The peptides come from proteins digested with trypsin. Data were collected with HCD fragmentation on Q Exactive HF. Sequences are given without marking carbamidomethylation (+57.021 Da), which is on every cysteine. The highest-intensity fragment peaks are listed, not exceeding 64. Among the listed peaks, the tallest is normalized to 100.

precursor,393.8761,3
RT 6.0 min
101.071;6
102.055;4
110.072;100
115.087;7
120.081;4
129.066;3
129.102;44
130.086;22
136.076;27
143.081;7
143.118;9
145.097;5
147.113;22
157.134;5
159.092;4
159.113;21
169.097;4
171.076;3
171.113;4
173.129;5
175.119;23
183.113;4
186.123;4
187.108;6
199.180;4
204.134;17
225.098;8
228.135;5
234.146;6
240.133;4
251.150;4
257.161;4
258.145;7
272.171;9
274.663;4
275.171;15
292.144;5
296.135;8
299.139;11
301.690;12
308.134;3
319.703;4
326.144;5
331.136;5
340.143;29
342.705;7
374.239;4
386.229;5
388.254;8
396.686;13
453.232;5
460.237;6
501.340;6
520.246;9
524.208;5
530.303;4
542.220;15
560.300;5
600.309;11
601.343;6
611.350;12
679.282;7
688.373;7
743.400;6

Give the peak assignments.
ion	m/z
int AG-CO	101.071
imm. E	102.055
imm. H	110.072
int AG	129.066
y1-H2O	129.102
y1-NH3	130.086
y1	147.113
y2-H2O	186.123
y2-NH3	187.108
y2	204.134
b2	225.098
int HL	251.150
y3-H2O	257.161
y3-NH3	258.145
y3	275.171
b3-H2O	308.134
y6++	319.703
b3	326.144
b6-H2O++	331.136
b6++	340.143
y4	388.254
b7++	396.686
b8++	453.232
y5	501.340
b5-H2O	524.208
b5	542.220
b6	679.282

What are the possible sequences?
HSTSEHLLAGK
Estimated confidence: 99%
Alternative assignments: none close

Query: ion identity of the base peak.
m/z 110.072 = imm. H; the immonium ion of histidine.